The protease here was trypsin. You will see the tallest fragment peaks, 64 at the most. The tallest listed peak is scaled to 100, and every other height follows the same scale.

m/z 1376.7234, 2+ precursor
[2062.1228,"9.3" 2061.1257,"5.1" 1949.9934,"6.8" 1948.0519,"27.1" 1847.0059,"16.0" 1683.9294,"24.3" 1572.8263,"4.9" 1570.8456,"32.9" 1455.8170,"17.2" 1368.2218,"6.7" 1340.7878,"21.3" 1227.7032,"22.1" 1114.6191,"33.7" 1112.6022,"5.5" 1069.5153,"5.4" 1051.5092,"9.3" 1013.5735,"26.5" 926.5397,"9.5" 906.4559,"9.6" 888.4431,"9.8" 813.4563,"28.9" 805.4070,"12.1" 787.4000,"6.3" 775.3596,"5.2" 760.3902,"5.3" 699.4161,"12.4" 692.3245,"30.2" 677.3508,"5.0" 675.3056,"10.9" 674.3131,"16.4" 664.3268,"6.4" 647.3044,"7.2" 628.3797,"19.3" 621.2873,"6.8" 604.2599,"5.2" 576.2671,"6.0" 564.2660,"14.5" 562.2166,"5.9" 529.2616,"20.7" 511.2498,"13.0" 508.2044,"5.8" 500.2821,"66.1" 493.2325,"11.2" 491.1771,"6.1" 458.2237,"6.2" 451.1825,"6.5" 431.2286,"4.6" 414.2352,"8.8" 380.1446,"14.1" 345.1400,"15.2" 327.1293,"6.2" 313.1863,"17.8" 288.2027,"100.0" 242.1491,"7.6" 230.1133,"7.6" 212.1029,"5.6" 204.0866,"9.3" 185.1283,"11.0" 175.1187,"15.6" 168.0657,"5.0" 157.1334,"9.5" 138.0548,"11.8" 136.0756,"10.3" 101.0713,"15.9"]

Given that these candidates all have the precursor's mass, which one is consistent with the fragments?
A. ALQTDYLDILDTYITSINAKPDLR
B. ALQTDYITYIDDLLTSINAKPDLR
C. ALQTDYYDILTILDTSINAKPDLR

Answer: B

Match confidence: very high, 99%
Annotated peaks:
175.1187 → y1
288.2027 → y2
500.2821 → y4
628.3797 → y5
699.4161 → y6
813.4563 → y7
926.5397 → y8
1013.5735 → y9
1114.6191 → y10
1227.7032 → y11
1340.7878 → y12
1455.8170 → y13
1570.8456 → y14
1683.9294 → y15
1847.0059 → y16
1948.0519 → y17
2061.1257 → y18
1112.6022 → y19++
185.1283 → b2
313.1863 → b3
414.2352 → b4
529.2616 → b5
692.3245 → b6
805.4070 → b7
906.4559 → b8
1069.5153 → b9
511.2498 → b5-H2O
674.3131 → b6-H2O
787.4000 → b7-H2O
888.4431 → b8-H2O
1051.5092 → b9-H2O
157.1334 → a2
664.3268 → a6
1368.2218 → parent-NH3++
212.1029 → QT-H2O internal
230.1133 → QT internal
242.1491 → LQ internal
327.1293 → QTD-H2O internal
345.1400 → QTD internal
380.1446 → TDY internal
458.2237 → LQTD internal
493.2325 → TDYI internal
508.2044 → QTDY internal
101.0713 → immonium Q
136.0756 → immonium Y
2062.1228 → y18 isotope